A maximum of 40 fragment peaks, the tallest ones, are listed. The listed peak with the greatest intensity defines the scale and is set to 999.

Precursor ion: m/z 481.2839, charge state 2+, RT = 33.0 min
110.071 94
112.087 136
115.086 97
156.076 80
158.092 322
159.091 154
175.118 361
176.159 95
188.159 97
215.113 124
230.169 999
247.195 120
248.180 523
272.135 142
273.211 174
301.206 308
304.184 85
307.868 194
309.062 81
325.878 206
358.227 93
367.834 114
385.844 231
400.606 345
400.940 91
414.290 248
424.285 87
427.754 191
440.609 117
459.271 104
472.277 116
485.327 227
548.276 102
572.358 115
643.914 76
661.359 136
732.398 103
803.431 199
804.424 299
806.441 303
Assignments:
| m/z | ion |
|---|---|
| 175.118 | y1+ |
| 548.276 | y6+ |
| 661.359 | y7+ |
| 301.206 | b1+ |
| 414.290 | b2+ |
| 485.327 | b3+ |
| 572.358 | b4+ |
| 158.092 | y1-NH3+ |
| 215.113 | y2-NH3+ |
| 272.135 | y3-NH3+ |
| 273.211 | a1+ |
| 472.277 | p-H2O++ |
| 112.087 | Imm-R-NH3 |
| 230.169 | tag ion |
Putative peptide: (+229.16)-ALASTGGR
Reliability: firm, 99%
Modifications: a TMT 6/10/11-plex tag on the N-terminus
Formula: C37[13C]4H73N12[15N]O13
Bonds covered: 5 of 7
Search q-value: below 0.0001
Taxon: Mus musculus
Observed mass: 960.553 Da
Residues whose order the peaks leave open: T5-G7

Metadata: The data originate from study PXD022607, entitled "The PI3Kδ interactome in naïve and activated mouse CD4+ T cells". Sample source (organism): Mus musculus. The sample: material: CD4+ T cell blasts; extract: streptavidin affinity purification; mixed: p110δ-AviTag vs control pull-down, unstimulated vs TCR-stimulated. Proteins were proteolysed with trypsin. Instrument and fragmentation method: Q Exactive Plus, HCD.